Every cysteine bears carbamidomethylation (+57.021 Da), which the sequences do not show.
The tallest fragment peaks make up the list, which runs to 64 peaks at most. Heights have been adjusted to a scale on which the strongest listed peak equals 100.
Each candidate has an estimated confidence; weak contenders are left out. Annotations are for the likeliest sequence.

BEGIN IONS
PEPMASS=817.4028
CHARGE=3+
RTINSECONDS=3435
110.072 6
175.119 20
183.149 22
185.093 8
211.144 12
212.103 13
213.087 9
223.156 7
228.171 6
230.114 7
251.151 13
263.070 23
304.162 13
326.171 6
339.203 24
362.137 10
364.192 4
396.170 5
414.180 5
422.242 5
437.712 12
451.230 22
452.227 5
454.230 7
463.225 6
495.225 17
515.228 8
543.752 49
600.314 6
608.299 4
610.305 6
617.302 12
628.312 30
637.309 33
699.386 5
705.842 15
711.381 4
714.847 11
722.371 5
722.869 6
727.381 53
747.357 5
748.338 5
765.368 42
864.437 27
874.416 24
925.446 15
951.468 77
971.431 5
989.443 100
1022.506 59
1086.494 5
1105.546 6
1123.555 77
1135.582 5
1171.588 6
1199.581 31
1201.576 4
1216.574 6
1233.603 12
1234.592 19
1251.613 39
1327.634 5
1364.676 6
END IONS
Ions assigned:
ion	m/z
immonium H	110.072
y1	175.119
internal PL-CO	183.149
internal DP-CO	185.093
internal PL	211.144
internal QT-H2O	212.103
internal DP	213.087
a2	223.156
internal QT	230.114
b2	251.151
internal M[Oxidation]D	263.070
y2	304.162
internal DPL	326.171
internal PLQ	339.203
internal VM[Oxidation]D	362.137
b6++	364.192
b3-H2O	396.170
b3	414.180
b7++	437.712
y3	451.230
internal DPLQ	454.230
b8++	495.225
b4	515.228
b9++	543.752
a5	600.314
b5-H2O	610.305
y10-H2O++	617.302
b5	628.312
y4	637.309
a6	699.386
b12-H2O++	705.842
b12++	714.847
y12-H2O++	722.371
y12-NH3++	722.869
b6	727.381
y5-H2O	747.357
y5-NH3	748.338
y5	765.368
y6	864.437
b7	874.416
b8-CH4SO	925.446
y7	951.468
b8-H2O	971.431
b8	989.443
y8	1022.506
b9	1086.494
y9-H2O	1105.546
y9	1123.555
b10-CH4SO	1135.582
a10	1171.588
b10	1199.581
y10-H2O	1233.603
y10-NH3	1234.592
y10	1251.613
b11	1327.634
Assignment: HLM[Dioxidation]TLVM[Oxidation]DPLQTASVQWFER, 90%
PTMs: dioxidation on M3 and oxidation on M7; Chemical formula: C108H168N28O33S2; Calculated mass: 2449.1770 Da; Source protein: Adenylosuccinate lyase (ADSL, P30566); Protein positions: 310-329; Protein's organism: Homo sapiens

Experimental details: The sample is from Homo sapiens. Enzyme used for proteolysis: trypsin. Mass spectrometer: Q Exactive. Fragmentation method: HCD.